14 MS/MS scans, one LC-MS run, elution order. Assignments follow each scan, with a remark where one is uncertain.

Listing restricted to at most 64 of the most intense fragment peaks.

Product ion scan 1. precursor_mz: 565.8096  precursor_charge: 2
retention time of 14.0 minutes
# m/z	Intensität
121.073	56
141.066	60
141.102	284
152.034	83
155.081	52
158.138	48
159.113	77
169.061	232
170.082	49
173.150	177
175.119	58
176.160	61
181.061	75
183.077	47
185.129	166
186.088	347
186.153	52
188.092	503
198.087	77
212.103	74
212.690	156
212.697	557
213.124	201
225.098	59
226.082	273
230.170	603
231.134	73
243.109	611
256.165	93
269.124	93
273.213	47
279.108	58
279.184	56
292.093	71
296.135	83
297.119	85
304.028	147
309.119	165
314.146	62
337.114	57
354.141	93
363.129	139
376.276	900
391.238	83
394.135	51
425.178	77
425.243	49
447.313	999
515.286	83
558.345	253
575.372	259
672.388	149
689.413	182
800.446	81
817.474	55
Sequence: GQGAQNQAK(tmt)
Probability: 0.99
Marked peaks:
376.276,y1 +K(tmt)
447.313,y2 +A
575.372,y3 +Q
689.413,y4 +N
817.474,y5 +Q
186.088,b2 +GQ
243.109,b3 +G
314.146,b4 +A
558.345,y3-NH3
672.388,y4-NH3
800.446,y5-NH3
169.061,b2-NH3
225.098,b3-H2O
226.082,b3-NH3
296.135,b4-H2O
297.119,b4-NH3
425.178,b5-NH3
230.170,intact tag

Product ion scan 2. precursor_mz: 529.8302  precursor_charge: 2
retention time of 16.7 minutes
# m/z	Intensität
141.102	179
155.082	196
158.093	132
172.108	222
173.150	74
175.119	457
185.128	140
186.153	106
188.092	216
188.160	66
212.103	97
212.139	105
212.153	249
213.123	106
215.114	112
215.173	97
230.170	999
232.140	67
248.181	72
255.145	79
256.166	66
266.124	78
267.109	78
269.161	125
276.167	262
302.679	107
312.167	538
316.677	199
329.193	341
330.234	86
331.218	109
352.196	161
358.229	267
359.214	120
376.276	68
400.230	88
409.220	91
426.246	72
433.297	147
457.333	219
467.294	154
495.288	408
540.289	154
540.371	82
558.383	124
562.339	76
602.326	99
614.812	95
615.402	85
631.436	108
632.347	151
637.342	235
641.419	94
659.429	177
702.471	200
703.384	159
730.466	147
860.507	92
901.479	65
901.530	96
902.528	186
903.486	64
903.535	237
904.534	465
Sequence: (tmt)-KVTTAPGR
Probability: 0.45
Alternatives: K(tmt)VTTAPGR (confidence 0.40)
Marked peaks (best match):
175.119,y1 +R
232.140,y2 +G
329.193,y3 +P
400.230,y4 +A
602.326,y6 +TT
457.333,b2 +(tmt)-KV
558.383,b3 +T
659.429,b4 +T
730.466,b5 +A
158.093,y1-NH3
215.114,y2-NH3
312.167,y3-NH3
540.371,b3-H2O
641.419,b4-H2O
631.436,a4
702.471,a5
230.170,intact tag

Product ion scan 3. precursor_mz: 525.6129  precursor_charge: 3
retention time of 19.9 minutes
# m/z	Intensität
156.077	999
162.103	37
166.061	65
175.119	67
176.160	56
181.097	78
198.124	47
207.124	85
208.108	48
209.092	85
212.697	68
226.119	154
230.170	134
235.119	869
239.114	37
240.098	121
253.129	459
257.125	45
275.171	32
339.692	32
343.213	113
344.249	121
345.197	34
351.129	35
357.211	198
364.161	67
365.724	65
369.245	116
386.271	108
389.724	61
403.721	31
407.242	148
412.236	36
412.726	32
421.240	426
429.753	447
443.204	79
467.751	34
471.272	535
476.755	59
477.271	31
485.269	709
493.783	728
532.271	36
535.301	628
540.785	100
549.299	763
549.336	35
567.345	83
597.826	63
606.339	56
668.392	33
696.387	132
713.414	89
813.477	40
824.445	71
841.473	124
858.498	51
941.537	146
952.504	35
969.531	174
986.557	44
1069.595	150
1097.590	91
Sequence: (tmt)-RPTEQQQPQPH
Probability: 0.99
Marked peaks:
156.077,y1 +H
253.129,y2 +P
386.271,b1 +(tmt)-R
713.414,b4 +PTE
357.211,b4++
841.473,b5 +Q
421.240,b5++
969.531,b6 +Q
485.269,b6++
1097.590,b7 +Q
549.299,b7++
597.826,b8++ +P
235.119,y2-H2O
364.161,y3-NH3
567.345,b3-NH3
696.387,b4-NH3
824.445,b5-NH3
412.236,b5-H2O++
412.726,b5-NH3++
952.504,b6-NH3
476.755,b6-NH3++
540.785,b7-NH3++
813.477,a5
941.537,a6
1069.595,a7
198.124,internal QP-CO
226.119,internal QP
257.125,internal QQ
230.170,intact tag

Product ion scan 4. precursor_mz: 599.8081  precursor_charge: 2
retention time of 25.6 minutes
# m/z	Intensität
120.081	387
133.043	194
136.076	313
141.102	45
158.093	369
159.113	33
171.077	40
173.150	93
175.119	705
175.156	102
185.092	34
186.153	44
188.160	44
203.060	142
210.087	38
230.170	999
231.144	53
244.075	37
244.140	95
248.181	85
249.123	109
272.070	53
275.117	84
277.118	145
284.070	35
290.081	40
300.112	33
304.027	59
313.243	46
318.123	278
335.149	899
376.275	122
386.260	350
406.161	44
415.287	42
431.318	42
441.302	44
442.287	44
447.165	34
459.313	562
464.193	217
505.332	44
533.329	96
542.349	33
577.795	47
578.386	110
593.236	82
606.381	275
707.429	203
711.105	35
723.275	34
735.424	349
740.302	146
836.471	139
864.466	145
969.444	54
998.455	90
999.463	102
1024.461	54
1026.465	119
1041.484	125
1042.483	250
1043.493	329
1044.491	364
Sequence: TK(tmt)FEEC(cam)R
Probability: 0.98
Marked peaks:
175.119,y1 +R
335.149,y2 +C(cam)
464.193,y3 +E
593.236,y4 +E
740.302,y5 +F
459.313,b2 +TK(tmt)
606.381,b3 +F
735.424,b4 +E
864.466,b5 +E
158.093,y1-NH3
318.123,y2-NH3
447.165,y3-NH3
723.275,y5-NH3
441.302,b2-H2O
442.287,b2-NH3
431.318,a2
578.386,a3
707.429,a4
836.471,a5
249.123,internal FE-CO
272.070,internal EC(cam)-H2O
277.118,internal FE
290.081,internal EC(cam)
406.161,internal FEE
505.332,internal K(tmt)F
120.081,Imm-F
133.043,Imm-C(cam)
230.170,intact tag

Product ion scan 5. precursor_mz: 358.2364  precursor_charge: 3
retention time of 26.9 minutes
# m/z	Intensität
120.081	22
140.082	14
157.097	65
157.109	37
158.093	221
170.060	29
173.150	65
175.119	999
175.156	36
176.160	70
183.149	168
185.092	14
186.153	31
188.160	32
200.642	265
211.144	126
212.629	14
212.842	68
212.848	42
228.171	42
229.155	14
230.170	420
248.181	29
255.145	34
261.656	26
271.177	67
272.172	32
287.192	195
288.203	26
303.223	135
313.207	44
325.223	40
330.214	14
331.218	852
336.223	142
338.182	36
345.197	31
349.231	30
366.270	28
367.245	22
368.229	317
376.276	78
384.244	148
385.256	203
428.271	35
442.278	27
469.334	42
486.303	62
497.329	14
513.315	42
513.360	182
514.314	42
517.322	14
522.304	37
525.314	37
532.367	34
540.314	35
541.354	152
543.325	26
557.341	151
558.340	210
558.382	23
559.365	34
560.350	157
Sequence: (tmt)-TPLISRR as its M+1 isotope
Probability: 0.55
Alternatives: (tmt)-TLLSRPR as its M+1 isotope (confidence 0.20)
Marked peaks (best match):
175.119,y1 +R
331.218,b1 +(tmt)-T
428.271,b2 +P
541.354,b3 +L
157.109,y1-H2O
158.093,y1-NH3
313.207,y2-H2O
514.314,y4-NH3
303.223,a1
513.360,a3
230.170,intact tag

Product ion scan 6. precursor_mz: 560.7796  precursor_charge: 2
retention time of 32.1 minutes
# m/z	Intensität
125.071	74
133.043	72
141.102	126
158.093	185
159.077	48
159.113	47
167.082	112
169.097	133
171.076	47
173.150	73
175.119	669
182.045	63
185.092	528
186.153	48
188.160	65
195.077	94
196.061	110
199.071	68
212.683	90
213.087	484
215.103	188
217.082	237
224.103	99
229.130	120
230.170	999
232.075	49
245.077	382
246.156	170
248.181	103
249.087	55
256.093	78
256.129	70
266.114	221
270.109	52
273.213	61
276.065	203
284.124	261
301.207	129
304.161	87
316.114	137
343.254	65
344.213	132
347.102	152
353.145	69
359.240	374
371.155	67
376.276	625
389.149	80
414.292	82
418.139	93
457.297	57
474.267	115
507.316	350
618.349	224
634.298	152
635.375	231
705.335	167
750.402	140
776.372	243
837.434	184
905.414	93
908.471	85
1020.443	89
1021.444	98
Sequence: DPASDQMK(tmt)
Probability: 0.99
Marked peaks:
376.276,y1 +K(tmt)
507.316,y2 +M
635.375,y3 +Q
750.402,y4 +D
837.434,y5 +S
908.471,y6 +A
213.087,b2 +DP
284.124,b3 +A
371.155,b4 +S
618.349,y3-NH3
195.077,b2-H2O
266.114,b3-H2O
353.145,b4-H2O
185.092,a2
256.129,a3
230.170,intact tag

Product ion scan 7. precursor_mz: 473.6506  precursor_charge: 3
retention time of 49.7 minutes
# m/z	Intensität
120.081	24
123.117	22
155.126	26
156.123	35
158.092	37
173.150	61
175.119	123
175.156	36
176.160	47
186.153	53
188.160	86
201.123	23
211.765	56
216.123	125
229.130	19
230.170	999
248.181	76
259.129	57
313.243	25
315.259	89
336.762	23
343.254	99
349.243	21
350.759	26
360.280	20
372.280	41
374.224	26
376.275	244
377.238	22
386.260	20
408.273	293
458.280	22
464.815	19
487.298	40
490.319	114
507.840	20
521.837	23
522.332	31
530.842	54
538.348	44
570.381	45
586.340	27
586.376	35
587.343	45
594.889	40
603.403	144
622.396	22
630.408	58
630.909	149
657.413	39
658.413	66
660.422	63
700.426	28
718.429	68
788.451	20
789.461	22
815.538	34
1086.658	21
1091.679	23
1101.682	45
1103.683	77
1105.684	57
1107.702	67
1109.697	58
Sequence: (tmt)-IFLK(tmt)PVSR as its M+1 isotope
Probability: 0.95
Marked peaks:
175.119,y1 +R
458.280,y4 +PVS
815.538,y5 +K(tmt)
408.273,y5++
464.815,y6++ +L
538.348,y7++ +F
343.254,b1 +(tmt)-I
490.319,b2 +F
603.403,b3 +L
158.092,y1-NH3
570.381,b6-NH3++
315.259,a1
120.081,Imm-F
230.170,intact tag

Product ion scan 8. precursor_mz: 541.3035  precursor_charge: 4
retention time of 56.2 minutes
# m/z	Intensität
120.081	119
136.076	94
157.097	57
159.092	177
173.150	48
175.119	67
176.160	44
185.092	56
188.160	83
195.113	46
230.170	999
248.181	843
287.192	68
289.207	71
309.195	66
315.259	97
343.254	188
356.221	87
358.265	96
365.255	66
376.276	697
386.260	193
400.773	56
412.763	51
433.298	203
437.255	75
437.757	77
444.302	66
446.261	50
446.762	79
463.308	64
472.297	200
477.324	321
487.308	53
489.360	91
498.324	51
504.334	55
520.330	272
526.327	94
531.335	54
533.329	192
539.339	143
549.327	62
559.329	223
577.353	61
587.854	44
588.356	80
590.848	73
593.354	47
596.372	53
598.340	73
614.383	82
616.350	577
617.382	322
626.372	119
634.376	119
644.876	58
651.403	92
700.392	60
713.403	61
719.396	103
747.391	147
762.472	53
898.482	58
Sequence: (tmt)-VRPEIINESGN(deam)PSYK(tmt)
Probability: 0.65
Alternatives: (tmt)-VRPEIINESGNPSYK(tmt) as its M+1 isotope (confidence 0.25)
Marked peaks (best match):
376.276,y1 +K(tmt)
539.339,y2 +Y
626.372,y3 +S
356.221,b4++
412.763,b5++ +I
526.327,b7++ +IN
590.848,b8++ +E
358.265,y1-H2O
136.076,Imm-Y
230.170,intact tag

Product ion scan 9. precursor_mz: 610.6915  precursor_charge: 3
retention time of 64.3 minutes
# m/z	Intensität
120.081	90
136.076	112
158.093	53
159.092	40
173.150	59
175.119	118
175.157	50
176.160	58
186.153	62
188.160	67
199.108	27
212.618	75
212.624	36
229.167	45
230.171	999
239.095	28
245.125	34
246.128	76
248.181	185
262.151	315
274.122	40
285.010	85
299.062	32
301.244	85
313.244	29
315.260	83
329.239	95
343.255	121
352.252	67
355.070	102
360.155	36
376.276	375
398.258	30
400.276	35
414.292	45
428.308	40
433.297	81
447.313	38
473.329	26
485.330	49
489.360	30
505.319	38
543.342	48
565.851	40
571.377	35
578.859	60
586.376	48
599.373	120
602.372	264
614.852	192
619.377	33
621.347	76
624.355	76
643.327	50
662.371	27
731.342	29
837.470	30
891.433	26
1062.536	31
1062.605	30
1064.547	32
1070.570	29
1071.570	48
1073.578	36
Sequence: (tmt)-LYDK(tmt)IDPEK(tmt) plus a sodium ion in place of a proton (+21.982 Da), site not determined
Probability: 0.90
Marked peaks:
376.276,y1 +K(tmt)
505.319,y2 +E
602.372,y3 +P
343.255,b1 +(tmt)-L
643.327,b3 +YD(na)
614.852,b6++ +K(tmt)ID
315.260,a1
586.376,internal K(tmt)ID
136.076,Imm-Y
230.171,intact tag

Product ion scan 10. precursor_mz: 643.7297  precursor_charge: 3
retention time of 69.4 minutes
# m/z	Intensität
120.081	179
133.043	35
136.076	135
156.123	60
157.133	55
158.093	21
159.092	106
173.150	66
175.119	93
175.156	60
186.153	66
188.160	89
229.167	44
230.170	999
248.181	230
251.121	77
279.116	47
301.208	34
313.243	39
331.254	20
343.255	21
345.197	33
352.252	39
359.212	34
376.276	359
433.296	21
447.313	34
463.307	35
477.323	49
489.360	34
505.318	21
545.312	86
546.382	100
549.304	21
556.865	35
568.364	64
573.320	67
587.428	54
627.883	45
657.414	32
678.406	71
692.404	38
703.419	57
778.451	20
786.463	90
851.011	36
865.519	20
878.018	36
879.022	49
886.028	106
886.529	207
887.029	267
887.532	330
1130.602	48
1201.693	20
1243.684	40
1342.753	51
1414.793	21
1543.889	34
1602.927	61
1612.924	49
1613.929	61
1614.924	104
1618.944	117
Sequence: (tmt)-K(tmt)VITAFNEGLK(tmt) plus a sodium ion in place of a proton (+21.982 Da), site not determined
Probability: 0.90
Marked peaks:
376.276,y1 +K(tmt)
489.360,y2 +L
546.382,y3 +G
1130.602,y8
1243.684,y9 +I
1342.753,y10 +V
587.428,b1 +(tmt)-K(tmt)
692.404,b8++
120.081,Imm-F
230.170,intact tag

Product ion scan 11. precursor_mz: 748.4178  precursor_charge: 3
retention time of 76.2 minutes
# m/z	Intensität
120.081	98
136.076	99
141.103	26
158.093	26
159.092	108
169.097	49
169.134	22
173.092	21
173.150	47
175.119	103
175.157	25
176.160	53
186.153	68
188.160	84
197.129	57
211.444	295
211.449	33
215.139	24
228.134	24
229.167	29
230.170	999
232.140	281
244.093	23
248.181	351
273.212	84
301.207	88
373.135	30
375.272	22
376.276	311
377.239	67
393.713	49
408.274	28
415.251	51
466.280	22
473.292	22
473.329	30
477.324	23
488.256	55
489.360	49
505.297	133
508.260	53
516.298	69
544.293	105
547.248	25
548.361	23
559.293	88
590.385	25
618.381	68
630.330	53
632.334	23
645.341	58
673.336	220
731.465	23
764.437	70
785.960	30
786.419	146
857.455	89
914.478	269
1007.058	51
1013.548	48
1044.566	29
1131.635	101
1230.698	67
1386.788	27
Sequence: (tmt)-ANEELAGVVAEVQK(tmt)N(deam)GR
Probability: 0.99
Marked peaks:
175.119,y1 +R
232.140,y2 +G
466.280,y6++
1131.635,y8 +AE
1230.698,y9 +V
1386.788,y11 +GV
785.960,y13++ +LA
301.207,b1 +(tmt)-A
415.251,b2 +N
544.293,b3 +E
673.336,b4 +E
786.419,b5 +L
857.455,b6 +A
914.478,b7 +G
1013.548,b8 +V
158.093,y1-NH3
273.212,a1
516.298,a3
645.341,a4
228.134,internal AGV
373.135,internal NEE
230.170,intact tag

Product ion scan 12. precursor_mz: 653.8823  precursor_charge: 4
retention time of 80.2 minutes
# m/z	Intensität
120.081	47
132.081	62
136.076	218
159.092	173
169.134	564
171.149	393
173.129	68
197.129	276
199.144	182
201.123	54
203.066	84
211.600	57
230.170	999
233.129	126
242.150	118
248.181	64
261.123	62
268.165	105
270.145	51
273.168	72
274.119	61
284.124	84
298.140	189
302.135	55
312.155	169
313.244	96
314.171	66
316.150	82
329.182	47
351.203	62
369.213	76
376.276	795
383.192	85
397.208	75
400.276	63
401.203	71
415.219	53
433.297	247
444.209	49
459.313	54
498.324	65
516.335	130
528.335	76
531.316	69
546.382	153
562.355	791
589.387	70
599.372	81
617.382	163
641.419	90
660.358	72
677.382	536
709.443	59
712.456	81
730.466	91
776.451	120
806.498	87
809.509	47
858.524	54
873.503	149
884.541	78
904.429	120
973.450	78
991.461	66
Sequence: VVDSLQLTGTK(tmt)PVATPVDWK(tmt)
Probability: 0.90
Marked peaks:
376.276,y1 +K(tmt)
562.355,y2 +W
677.382,y3 +D
776.451,y4 +V
873.503,y5 +P
199.144,b2 +VV
314.171,b3 +D
401.203,b4 +S
273.168,y2-NH3++
660.358,y3-NH3
383.192,b4-H2O
171.149,a2
268.165,internal PVA
270.145,internal ATP
284.124,internal VDS-H2O
298.140,internal DSL-H2O
302.135,internal VDS
312.155,internal PVD
316.150,internal DSL
329.182,internal SLQ
369.213,internal PVAT
415.219,internal VDSL
444.209,internal DSLQ
498.324,internal GTK(tmt)-H2O
516.335,internal GTK(tmt)
617.382,internal TGTK(tmt)
159.092,Imm-W
230.170,intact tag

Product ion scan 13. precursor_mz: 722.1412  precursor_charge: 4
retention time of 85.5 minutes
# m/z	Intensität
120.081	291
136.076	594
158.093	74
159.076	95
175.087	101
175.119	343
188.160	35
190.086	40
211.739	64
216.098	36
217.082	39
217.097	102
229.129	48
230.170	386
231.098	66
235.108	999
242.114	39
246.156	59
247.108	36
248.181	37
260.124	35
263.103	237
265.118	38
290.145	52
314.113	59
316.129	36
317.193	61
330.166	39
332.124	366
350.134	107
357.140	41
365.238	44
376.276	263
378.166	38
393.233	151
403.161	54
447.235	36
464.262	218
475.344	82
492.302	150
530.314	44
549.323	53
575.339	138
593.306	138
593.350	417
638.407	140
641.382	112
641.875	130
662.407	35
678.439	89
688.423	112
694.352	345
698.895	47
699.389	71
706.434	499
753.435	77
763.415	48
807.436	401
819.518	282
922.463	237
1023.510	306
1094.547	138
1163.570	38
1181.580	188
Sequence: (tmt)-YVTLIYTNYEN(deam)GK(tmt)NDYVK(tmt)
Probability: 0.85
Alternatives: (tmt)-YVTLIYTNYENGK(tmt)N(deam)DYVK(tmt) (confidence 0.15)
Marked peaks (best match):
376.276,y1 +K(tmt)
475.344,y2 +V
638.407,y3 +Y
753.435,y4 +D
641.382,y7++ +GK(tmt)N
698.895,y8++ +N(deam)
763.415,y9++ +E
393.233,b1 +(tmt)-Y
492.302,b2 +V
593.350,b3 +T
706.434,b4 +L
819.518,b5 +I
575.339,b3-H2O
688.423,b4-H2O
365.238,a1
678.439,a4
378.166,internal DYV
530.314,internal N(deam)GK(tmt)
136.076,Imm-Y
230.170,intact tag

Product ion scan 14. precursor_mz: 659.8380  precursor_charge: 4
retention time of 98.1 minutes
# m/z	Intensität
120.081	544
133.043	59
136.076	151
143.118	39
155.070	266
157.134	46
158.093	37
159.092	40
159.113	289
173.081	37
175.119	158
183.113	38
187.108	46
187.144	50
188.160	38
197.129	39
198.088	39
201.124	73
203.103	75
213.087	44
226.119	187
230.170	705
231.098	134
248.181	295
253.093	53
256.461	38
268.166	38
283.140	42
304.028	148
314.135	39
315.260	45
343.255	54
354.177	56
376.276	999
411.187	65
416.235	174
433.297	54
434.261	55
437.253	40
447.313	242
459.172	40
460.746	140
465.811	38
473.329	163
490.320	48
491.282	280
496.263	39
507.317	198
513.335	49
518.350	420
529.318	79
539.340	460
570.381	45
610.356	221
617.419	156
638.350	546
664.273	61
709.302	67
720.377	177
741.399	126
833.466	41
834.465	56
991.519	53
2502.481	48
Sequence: (tmt)-GFGFPQGAFVTETC(cam)MSAVAAK(tmt) as its M+2 isotope
Probability: 0.90
Marked peaks:
376.276,y1 +K(tmt)
447.313,y2 +A
518.350,y3 +A
617.419,y4 +V
434.261,b2 +(tmt)-GF
491.282,b3 +G
638.350,b4 +F
991.519,b8
610.356,a4
283.140,internal PQG
354.177,internal PQGA
120.081,Imm-F
133.043,Imm-C(cam)
230.170,intact tag

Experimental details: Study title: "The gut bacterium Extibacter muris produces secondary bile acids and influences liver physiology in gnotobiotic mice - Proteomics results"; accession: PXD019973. The sample comes from Mus musculus. Protease: trypsin. The measurements were made on Q Exactive HF.